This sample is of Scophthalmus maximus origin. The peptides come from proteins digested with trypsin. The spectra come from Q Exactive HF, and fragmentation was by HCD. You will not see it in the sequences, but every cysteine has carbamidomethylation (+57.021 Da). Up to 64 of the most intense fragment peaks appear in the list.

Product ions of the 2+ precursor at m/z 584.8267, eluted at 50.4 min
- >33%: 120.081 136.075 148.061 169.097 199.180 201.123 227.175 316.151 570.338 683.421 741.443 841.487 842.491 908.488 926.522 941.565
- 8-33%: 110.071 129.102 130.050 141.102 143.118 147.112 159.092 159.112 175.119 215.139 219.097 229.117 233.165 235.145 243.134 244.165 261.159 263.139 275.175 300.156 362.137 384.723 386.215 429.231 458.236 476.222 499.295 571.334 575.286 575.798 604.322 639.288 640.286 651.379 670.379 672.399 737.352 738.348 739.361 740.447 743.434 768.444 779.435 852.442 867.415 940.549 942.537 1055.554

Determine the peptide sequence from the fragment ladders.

The neutral mass is 1167.639 Da for the 2+ precursor at m/z 584.8267.

The y ladder begins at 19.018 (water plus a proton) and is read from the C-terminus:
y1 175.119: +156.101 = R
y3 386.215: +211.096 = a gap that could be N + P
y4 499.295: +113.080 = L/I
y5 570.338: +71.043 = A
y6 683.421: +113.083 = L/I
y8 926.522: +243.101 = a gap that could be D + Q, or E + N, or G + W
Subtracting the last y ion from MH+: 242.12 = a gap that could be E + L/I, or K + N

Here is the b series, read from the N-terminus and starting from a proton (1.007):
b2 243.134: +242.127 = a gap that could be E + L/I, or K + N
b3 300.156: +57.022 = G

Joining the ladders at b 300.156 and y 683.421: 186.08 = W

These singly charged ions give only part of the sequence: (242.127 Da)GWLAL(211.096 Da)R. L is written for L/I.

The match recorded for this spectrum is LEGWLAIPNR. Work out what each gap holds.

LE accounts for the 242.127 gap (calc. 242.127).
PN accounts for the 211.096 gap (calc. 211.096).
Its calculated mass is 1167.640 Da, and the precursor gives 1167.639.

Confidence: secure
Peak identities:
175.119 y1
386.215 y3
499.295 y4
570.338 y5
683.421 y6
926.522 y8
243.134 b2
300.156 b3
215.139 a2
159.092 immonium W